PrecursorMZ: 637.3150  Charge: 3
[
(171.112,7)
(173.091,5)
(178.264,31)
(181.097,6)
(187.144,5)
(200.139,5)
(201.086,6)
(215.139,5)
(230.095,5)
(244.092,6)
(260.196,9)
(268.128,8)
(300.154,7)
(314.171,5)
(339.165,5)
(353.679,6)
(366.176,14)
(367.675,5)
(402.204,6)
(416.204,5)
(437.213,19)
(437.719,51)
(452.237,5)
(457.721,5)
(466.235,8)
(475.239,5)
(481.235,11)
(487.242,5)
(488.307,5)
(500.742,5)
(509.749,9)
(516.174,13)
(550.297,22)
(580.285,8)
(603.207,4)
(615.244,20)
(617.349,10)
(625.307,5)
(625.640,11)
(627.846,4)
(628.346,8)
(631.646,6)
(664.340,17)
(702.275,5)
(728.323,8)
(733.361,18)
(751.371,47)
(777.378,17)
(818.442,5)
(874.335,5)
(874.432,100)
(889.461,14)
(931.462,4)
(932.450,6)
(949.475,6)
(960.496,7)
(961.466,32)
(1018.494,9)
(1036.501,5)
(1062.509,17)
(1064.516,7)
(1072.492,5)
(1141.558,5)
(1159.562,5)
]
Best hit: LDHALNSPTSPC(cam)EEVIK - 99%
Mods: carbamidomethylation on C12 | Molecular formula: C81H132N22O29S | Error: -1.0 ppm | Backbone bonds with an ion: 12 of 16 | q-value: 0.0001 | From protein: Phytanoyl-CoA 2-hydroxylase interacting protein like (PHYHIPL, A0A096P572) | Position in protein: 6-22 | Order taken from the database: L1-H3, E14-V15, I16-K17
Interpreted peaks: 874.432 y7, 437.719 y7++, 751.371 b7, 961.466 y8, 550.297 b5, 615.244 internal PC(cam)EEV, 437.213 b4, 733.361 b7-H2O, 1062.509 y9, 777.378 y6, 664.340 b6, 366.176 b3, 516.174 internal PC(cam)EE, 481.235 y8++, 617.349 y5, 260.196 y2, 509.749 b10-H2O++, 1018.494 b10-H2O, 580.285 y10++, 466.235 b9-H2O++, 728.323 internal PC(cam)EEVI, 932.450 b9-NH3, 949.475 b9, 416.204 b8-NH3++, 1036.501 b10, 475.239 b9++, 1159.562 y10, 488.307 y4, 1141.558 y10-H2O, 367.675 b7-NH3++, 931.462 b9-H2O

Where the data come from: The sample: organism: Papio (baboon). Proteins were cut into peptides with trypsin. Note that the data were acquired on Orbitrap Fusion Lumos with HCD fragmentation.